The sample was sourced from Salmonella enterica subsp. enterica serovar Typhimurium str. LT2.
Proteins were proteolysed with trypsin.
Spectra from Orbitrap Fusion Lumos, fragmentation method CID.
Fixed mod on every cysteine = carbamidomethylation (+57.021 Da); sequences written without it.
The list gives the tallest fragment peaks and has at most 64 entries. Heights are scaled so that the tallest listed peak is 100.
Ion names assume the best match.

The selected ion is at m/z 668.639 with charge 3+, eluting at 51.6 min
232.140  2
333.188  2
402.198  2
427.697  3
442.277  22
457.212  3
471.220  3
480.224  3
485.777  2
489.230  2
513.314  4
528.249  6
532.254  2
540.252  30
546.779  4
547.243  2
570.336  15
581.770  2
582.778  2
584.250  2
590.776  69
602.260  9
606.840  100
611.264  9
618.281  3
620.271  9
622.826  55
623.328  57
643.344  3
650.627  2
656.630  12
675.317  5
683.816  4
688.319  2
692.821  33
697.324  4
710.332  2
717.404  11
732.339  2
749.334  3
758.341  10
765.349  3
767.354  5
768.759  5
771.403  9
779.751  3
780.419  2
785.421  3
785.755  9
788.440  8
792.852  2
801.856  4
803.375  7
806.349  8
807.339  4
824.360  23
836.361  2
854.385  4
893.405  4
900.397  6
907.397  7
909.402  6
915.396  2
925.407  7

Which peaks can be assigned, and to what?
333.188: y3 | 480.224: y4 | 611.264: y5 | 710.332: y6 | 767.354: y7 | 854.385: y8 | 427.697: y8++ | 540.252: y10++ | 590.776: y11++ | 692.821: y13++ | 758.341: y14++ | 801.856: y15++ | 909.402: y17++ | 402.198: b4 | 489.230: b5 | 620.271: b6 | 824.360: b8 | 925.407: b9 | 581.770: y11-H2O++ | 683.816: y13-H2O++ | 792.852: y15-H2O++ | 900.397: y17-H2O++ | 471.220: b5-H2O | 602.260: b6-H2O | 806.349: b8-H2O | 807.339: b8-NH3 | 907.397: b9-H2O

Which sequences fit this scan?
SVNTSMGFTPQSGVMM[Oxidation]GTR (confidence 90%); SVNTSMGFTPQSGVM[Oxidation]MGTR (confidence 10%)
The peaks do not settle the modification site.